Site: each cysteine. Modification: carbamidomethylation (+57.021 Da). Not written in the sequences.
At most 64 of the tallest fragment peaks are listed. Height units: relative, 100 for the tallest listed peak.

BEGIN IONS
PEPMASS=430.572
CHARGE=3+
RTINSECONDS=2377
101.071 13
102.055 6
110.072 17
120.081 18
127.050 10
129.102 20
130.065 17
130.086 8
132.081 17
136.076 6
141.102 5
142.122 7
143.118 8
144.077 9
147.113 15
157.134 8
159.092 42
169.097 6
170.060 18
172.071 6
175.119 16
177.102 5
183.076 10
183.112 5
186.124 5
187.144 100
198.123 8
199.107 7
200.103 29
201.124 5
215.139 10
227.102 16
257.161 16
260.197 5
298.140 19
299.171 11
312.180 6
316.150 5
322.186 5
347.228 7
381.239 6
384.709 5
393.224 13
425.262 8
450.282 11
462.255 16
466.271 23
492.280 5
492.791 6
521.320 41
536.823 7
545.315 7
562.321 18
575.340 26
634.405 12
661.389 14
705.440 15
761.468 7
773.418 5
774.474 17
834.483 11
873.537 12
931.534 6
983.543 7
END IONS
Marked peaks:
147.113 → y1+ +K
450.282 → y3+ +FR
521.320 → y4+ +A
634.405 → y5+ +I
705.440 → y6+ +A
834.483 → y7+ +E
931.534 → y8+ +P
466.271 → y8++
129.102 → y1-H2O+
130.086 → y1-NH3+
298.140 → int APE
102.055 → imm. E
120.081 → imm. F
159.092 → imm. W
Candidate: WTAPEAIAFRK - 0.99
Mods: none; Chemical formula: C61H92N16O15; Monoisotopic mass: 1288.6928 Da; Matched intensity: 29%; Cleavages seen: 7 of 10; Neutral mass: 1288.694 Da; Order taken from the database: W1-A3, F9-R10
Probable co-eluting peptide: TIAQVLVHLHR (3+), giving y1+ 175.119, b2+ 215.139, y2+ 312.180, y3+ 425.262, y4+ 562.321, y5+ 661.389, y6+ 774.474, y7+ 873.537

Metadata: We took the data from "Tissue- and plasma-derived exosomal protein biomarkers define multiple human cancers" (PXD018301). The study's record names Homo sapiens and Mus musculus. The study profiles the proteome of exosomes and exomeres from cancer cell lines, tissue explants, plasma and other bodily fluids to find pan-exosome markers and cancer-specific exosomal protein biomarkers. Sample conditions: strain: 4T1 (breast cancer cell line); material: exosomes from cell culture supernatant; extract: sequential ultracentrifugation, tryptic digest. The proteins had been digested by trypsin. Frag. method: HCD.